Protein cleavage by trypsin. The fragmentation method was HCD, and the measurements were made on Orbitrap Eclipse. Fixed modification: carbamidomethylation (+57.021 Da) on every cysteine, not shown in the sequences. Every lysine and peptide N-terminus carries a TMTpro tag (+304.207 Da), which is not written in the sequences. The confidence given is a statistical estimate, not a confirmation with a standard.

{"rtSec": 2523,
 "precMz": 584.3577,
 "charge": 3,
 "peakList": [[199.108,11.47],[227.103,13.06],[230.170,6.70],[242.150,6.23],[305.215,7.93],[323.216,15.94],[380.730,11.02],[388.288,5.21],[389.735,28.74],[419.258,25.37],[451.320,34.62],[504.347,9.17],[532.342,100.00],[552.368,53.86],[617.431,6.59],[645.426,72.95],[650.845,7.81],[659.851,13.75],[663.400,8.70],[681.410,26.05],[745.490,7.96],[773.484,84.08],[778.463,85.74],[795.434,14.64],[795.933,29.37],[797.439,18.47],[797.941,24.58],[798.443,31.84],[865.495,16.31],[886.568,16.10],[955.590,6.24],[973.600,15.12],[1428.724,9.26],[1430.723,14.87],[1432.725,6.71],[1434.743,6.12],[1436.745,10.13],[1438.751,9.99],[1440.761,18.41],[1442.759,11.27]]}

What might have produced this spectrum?
NLLQLSPETK
Estimated probability: 99%

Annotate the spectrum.
199.108 int PE-CO, 227.103 int PE, 242.150 int LQ, 305.215 whole tag, 380.730 y4-H2O²⁺, 389.735 y4²⁺, 419.258 b1, 451.320 y1, 504.347 a2, 532.342 b2, 552.368 y2, 617.431 a3, 645.426 b3, 663.400 y3-H2O, 681.410 y3, 745.490 a4, 773.484 b4, 778.463 y4, 865.495 y5, 886.568 b5, 955.590 b6-H2O, 973.600 b6

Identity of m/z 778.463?
The m/z 778.463 peak is y4, meaning the last 4 residues (PETK), charge 1+.

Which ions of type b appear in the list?
b1, b2, b3, b4, b5 and b6.

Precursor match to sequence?
The calculated m/z is 584.3568, so the error is +1.5 ppm.

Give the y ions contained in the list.
y1, y2, y3, y4 and y5.